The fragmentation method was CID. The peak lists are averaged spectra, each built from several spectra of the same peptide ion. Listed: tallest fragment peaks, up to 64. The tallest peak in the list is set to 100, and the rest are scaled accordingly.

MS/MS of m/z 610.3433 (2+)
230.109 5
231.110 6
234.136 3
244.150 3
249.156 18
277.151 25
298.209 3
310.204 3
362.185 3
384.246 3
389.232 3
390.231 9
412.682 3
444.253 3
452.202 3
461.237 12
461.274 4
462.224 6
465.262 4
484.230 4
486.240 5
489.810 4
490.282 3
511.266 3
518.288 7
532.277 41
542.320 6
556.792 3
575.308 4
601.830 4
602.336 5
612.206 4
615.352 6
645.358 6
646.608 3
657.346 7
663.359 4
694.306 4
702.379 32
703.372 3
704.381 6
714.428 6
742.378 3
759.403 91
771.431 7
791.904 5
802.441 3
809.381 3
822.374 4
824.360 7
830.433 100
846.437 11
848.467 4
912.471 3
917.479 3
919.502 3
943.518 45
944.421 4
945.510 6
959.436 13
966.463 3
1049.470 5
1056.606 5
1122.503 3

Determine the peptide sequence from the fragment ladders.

Precursor at m/z 610.3433 and 2+, hence neutral mass 1218.672 Da.

Here is the y series, read from the C-terminus and starting from water plus a proton (19.018):
y(n) 461.237: +442.219 = a stretch of undetermined residues
y(n) 532.277: +71.040 = A
y(n) 645.358: +113.081 = L/I
y(n) 702.379: +57.021 = G
y(n) 759.403: +57.024 = G
y(n) 830.433: +71.030 = A
y(n) 943.518: +113.085 = L/I
y(n) 1056.606: +113.088 = L/I
Delta mass, final y ion to intact peptide (MH+): 163.07 = Y

b ladder, starting at 1.007 for a proton, read from the N-terminus:
b2 277.151: +276.144 = tentatively L/I + Y, order unknown
b3 390.231: +113.080 = L/I
b4 461.274: +71.043 = A
b5 518.288: +57.014 = G
b6 575.308: +57.020 = G

Together the steps give YLLAGGLA<gap 442.219>, with each open stretch written as its mass. Each L may be isoleucine.

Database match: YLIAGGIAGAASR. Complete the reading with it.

Gap 442.219 -> GAASR (442.229)
Whole peptide: calculated 1218.672 Da, measured 1218.672.

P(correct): 0.99
Marked peaks:
- 830.433: y10
- 759.403: y9
- 943.518: y11
- 532.277: y6
- 702.379: y8
- 277.151: b2
- 249.156: a2
- 461.237: y5
- 390.231: b3
- 518.288: b5
- 645.358: y7
- 230.109: AAS internal
- 1056.606: y12
- 575.308: b6
- 601.830: p-17^2+
- 461.274: b4
- 703.372: y8 isotope
- 298.209: LIA internal
- 742.378: y9-17